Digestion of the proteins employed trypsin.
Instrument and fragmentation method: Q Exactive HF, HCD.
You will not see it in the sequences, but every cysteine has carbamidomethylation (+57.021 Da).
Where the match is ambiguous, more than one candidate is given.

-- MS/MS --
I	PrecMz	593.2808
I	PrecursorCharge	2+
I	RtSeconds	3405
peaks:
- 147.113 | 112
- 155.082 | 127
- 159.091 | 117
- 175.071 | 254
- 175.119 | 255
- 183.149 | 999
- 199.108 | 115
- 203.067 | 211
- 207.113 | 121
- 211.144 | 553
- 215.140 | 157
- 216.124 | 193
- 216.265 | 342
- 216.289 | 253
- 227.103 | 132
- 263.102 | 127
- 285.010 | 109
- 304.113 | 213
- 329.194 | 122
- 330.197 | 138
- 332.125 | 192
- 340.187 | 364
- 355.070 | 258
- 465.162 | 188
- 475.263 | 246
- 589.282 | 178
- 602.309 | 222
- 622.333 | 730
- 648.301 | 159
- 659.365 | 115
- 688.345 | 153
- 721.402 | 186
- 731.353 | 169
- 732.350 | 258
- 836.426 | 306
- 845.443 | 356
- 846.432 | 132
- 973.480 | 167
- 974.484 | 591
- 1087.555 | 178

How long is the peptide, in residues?
Its length is 10 residues.

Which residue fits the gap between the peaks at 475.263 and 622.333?
The gap is 147.070, which matches phenylalanine (F), residue mass 147.068.

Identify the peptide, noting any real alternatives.
DSFDVFAQTR
Confidence: 99%

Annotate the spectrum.
175.07 -> a2; 175.12 -> y1; 203.07 -> b2; 332.13 -> b3-H2O; 465.16 -> b4; 475.26 -> y4; 622.33 -> y5; 721.40 -> y6; 836.43 -> y7
Probably co-isolated: PLELELCPGR/2 at m/z 592.31, with 211.14 -> b2; 329.19 -> y3; 340.19 -> b3; 602.31 -> y5; 731.35 -> y6; 973.48 -> y8